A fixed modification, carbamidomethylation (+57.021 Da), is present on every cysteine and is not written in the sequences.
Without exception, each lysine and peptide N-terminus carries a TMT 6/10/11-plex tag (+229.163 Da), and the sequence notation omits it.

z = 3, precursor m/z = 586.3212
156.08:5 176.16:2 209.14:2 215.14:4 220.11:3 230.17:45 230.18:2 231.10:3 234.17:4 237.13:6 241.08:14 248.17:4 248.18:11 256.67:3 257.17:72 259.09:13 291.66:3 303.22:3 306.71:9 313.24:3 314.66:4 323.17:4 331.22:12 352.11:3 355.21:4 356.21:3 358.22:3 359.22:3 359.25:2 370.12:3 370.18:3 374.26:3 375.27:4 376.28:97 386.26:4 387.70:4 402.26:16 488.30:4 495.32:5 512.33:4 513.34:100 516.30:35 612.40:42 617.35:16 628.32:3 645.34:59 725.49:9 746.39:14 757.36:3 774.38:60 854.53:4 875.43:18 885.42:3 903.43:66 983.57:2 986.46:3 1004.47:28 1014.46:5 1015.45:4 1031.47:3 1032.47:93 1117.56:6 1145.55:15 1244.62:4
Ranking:
* TANEEEEIVHK	very strong
Modified residues: only the fixed ones
Chemical formula: C70[13C]8H127N17[15N]2O26
Precursor mass error: +0.5 ppm
Intensity explained: 90%
Backbone bonds with an ion: 10 of 10
From protein: Protein-lysine N-trimethyltransferase SMYD5 (Smyd5, D3ZII8)
Location: 197-207
Taxon: Rattus norvegicus
Stretches of unproven order: none
Explained peaks:
mz,ion
209.14,VH-28 internal
230.17,whole tag
231.10,EE-28 internal
237.13,VH internal
241.08,EE-18 internal
257.17,y2(2+)
259.09,EE internal
303.22,a1
306.71,y3(2+)
331.22,b1
359.25,y1-17
374.26,a2
376.28,y1
402.26,b2
488.30,a3
495.32,y2-18
513.34,y2
516.30,b3
612.40,y3
617.35,a4
628.32,b4-17
645.34,b4
725.49,y4
746.39,a5
757.36,b5-17
774.38,b5
854.53,y5
875.43,a6
885.42,b6-18
903.43,b6
983.57,y6
1004.47,a7
1014.46,b7-18
1015.45,b7-17
1032.47,b7
1117.56,a8
1145.55,b8
1244.62,b9

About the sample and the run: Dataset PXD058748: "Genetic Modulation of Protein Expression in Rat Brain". Sample origin: Rattus norvegicus. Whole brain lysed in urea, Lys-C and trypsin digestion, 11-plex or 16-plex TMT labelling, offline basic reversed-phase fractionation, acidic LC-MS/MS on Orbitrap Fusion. Peptides were generated by digestion with trypsin. Fragmentation by HCD; spectra measured on Orbitrap Fusion.